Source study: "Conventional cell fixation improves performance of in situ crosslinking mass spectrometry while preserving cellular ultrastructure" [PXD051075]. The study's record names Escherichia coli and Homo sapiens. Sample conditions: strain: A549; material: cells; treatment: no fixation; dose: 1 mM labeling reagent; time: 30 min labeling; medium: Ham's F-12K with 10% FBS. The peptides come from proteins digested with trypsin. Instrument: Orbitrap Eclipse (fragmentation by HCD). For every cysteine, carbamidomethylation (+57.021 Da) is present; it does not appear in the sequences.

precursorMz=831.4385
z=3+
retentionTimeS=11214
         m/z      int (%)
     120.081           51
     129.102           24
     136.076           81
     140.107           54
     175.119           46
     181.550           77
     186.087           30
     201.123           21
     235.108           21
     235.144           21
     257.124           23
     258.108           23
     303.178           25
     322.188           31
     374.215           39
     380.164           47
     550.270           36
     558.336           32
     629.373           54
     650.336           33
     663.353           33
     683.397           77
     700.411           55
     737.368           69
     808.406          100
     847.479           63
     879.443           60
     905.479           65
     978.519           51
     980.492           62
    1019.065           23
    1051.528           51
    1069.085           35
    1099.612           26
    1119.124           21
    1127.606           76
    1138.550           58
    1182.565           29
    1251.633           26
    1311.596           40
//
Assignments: [(175.119, "y1 +R"), (303.178, "y3 +GA"), (374.215, "y4 +A"), (558.336, "y5 +K[Propionyl]"), (629.373, "y6 +A"), (700.411, "y7 +A"), (847.479, "y8 +F"), (978.519, "y9 +M"), (1138.550, "y10 +C"), (1251.633, "y11 +L"), (1051.528, "b20-NH3^2+"), (120.081, "immonium F")]
Plausible peptides:
* DKVVLDVGSGTGILCMFAAK[Propionyl]AGAR	40%
Measured neutral mass: 2491.294 Da